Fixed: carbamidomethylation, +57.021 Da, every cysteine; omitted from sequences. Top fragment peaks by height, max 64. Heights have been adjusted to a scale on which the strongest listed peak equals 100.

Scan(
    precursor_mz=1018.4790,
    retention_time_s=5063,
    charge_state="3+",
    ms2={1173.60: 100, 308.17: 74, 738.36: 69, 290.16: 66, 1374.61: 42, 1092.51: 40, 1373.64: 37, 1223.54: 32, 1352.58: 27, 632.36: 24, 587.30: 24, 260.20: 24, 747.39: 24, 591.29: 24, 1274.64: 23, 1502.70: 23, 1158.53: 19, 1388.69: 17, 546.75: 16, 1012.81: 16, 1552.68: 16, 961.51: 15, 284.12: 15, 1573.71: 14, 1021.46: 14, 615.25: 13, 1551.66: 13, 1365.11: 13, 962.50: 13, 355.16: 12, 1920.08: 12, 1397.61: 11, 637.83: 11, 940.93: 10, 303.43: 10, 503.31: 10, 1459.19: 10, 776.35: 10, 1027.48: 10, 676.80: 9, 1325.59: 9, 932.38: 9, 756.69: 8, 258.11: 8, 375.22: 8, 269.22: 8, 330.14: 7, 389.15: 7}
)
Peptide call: HGLPGEFPGEAMEQANNTPDTIDEKDLK
Confidence in the match: 99%
Modified residues: none
Mass error: +2.2 ppm
Bonds covered: 17 of 27
From protein: Ribonuclease R (rnr, A0ABM5M0Y5)
Residues: 219-246
Precursor neutral mass: 3052.415 Da
Stretches of unproven order: H1-L3, P4-E6, P8-E10, Q14-A15, P19-D20, T21-I22, L27-K28
Fragment ions: y10 1173.60, b3 308.17, b7 738.36, b3-H2O 290.16, b11 1092.51, y25^2+ 1373.64, b12 1223.54, b13 1352.58, y5 632.36, y10^2+ 587.30, y2 260.20, y6 747.39, b6 591.29, y11 1274.64, y21^2+ 1158.53, y12 1388.69, b11^2+ 546.75, prec-NH3^3+ 1012.81, y8 961.51, internal PGE 284.12, b10 1021.46, internal PGEAME 615.25, b15 1551.66, y25-NH3^2+ 1365.11, internal PGEA 355.16, b26^2+ 1397.61, y11^2+ 637.83, b18^2+ 940.93, y4 503.31, b15^2+ 776.35, b13^2+ 676.80, internal EQ 258.11, y3 375.22, internal NNT 330.14, internal MEQ 389.15

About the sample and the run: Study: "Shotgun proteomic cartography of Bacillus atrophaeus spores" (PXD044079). The sample derives from Bacillus atrophaeus ATCC 9372. Recorded for this sample: strain: ATCC 9372; material: spores; extract: SDS-PAGE single band, trypsin digest. The proteins underwent trypsin digestion. The measurements were made on Q Exactive HF.